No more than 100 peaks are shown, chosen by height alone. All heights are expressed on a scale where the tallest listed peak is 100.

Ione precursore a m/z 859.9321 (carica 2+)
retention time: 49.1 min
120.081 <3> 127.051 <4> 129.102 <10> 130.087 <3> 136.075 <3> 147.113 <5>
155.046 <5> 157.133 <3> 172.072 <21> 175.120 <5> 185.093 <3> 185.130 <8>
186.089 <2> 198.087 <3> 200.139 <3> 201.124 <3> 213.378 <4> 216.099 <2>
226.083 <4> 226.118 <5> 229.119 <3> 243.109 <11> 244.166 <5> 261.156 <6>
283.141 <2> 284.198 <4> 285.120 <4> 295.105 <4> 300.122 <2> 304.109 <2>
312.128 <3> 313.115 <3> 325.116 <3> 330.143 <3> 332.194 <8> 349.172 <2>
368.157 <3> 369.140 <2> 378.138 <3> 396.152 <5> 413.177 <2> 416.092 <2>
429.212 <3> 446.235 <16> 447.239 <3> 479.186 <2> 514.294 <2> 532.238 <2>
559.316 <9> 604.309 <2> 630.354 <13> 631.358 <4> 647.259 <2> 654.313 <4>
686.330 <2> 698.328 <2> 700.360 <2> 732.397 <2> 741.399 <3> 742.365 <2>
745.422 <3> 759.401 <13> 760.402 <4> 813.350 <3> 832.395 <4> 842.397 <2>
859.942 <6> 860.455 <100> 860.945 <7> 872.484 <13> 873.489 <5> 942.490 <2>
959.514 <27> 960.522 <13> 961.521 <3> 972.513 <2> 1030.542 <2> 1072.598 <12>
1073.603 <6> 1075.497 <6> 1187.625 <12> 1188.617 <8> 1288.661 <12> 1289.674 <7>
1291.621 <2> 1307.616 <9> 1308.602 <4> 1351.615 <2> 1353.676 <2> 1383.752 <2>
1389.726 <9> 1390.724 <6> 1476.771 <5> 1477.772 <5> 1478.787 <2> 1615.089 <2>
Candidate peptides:
* GNASTTDLSLEALNANK - 99%
Modifications: none; Molecular formula: C70H119N21O29; Calculated mass: 1717.8483 Da; Mass error: +0.8 ppm; Intensity explained: 55%; Bonds covered: 15 of 16; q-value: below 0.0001; Stretches of unproven order: G1-N2
Peak identities:
y1	147.113
y2	261.156
y3	332.194
y4	446.235
y5	559.316
y6	630.354
y7	759.401
y8	872.484
y9	959.514
y10	1072.598
y11	1187.625
y12	1288.661
y13	1389.726
y14	1476.771
b2	172.072
b3	243.109
b4	330.143
b6	532.238
b7	647.259
y1-H2O	129.102
y1-NH3	130.087
y4-NH3	429.212
y7-H2O	741.399
y7-NH3	742.365
y9-NH3	942.490
b2-NH3	155.046
b3-NH3	226.083
b4-H2O	312.128
b4-NH3	313.115
b5-H2O	413.177
internal AL-CO	157.133
internal AL	185.130
internal NA	186.089
internal LS	201.124
internal DL	229.119
y4 M+1	447.239
y6 M+1	631.358
y7 M+1	760.402
y8 M+1	873.489
y9 M+1	960.522
y9 M+2	961.521
y10 M+1	1073.603
y12 M+1	1289.674
y13 M+1	1390.724
y14 M+1	1477.772
y14 M+2	1478.787

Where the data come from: The specimen is from Maribacter sp. MAR_2009_72. Recorded for this sample: strain: MAR_2009_72 (DSM 29384); material: cells; medium: HaHa_100V with 0.3 g/L casamino acids; treatment: galactose; dose: 2 g/L; time: harvest at OD600 0.25. Enzymatic digestion was performed using trypsin. The mass spectrometer used was Q Exactive HF, with HCD as the fragmentation method.